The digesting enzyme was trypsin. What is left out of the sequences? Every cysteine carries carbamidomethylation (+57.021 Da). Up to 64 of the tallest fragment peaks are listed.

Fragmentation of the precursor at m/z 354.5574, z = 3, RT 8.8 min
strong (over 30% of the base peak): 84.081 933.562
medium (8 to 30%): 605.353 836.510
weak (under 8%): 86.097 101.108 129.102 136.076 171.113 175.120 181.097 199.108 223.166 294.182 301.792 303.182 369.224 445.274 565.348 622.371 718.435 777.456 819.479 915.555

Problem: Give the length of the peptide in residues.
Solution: Residue count: 9.

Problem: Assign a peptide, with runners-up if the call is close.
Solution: KPTLPRPPR, confident, 99%

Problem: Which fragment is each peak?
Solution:
| m/z | ion |
|---|---|
| 933.562 | y8 |
| 84.081 | immonium K-NH3 |
| 836.510 | y7 |
| 605.353 | y5-NH3 |
| 915.555 | y8-H2O |
| 181.097 | int(PT-H2O) |
| 199.108 | int(PT) |
| 175.120 | y1 |
| 369.224 | y3 |
| 86.097 | immonium L/I |
| 819.479 | y7-NH3 |
| 565.348 | int(PTLPR) |
| 303.182 | y5-NH3^2 |
| 718.435 | y6-NH3 |
| 171.113 | int(PT-CO) |
| 101.108 | a1 |

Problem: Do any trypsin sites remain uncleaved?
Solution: None.

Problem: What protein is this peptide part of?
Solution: Glutamine-dependent NAD(+) synthetase (SMACR_08354, A0A8S8ZMQ6), residues 320 to 328.

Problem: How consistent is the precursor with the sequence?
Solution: theoretical_mz=354.5575; error=-0.2 ppm.

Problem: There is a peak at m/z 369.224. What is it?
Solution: m/z 369.224, ion y3, the last 3 residues (PPR), charge 1+.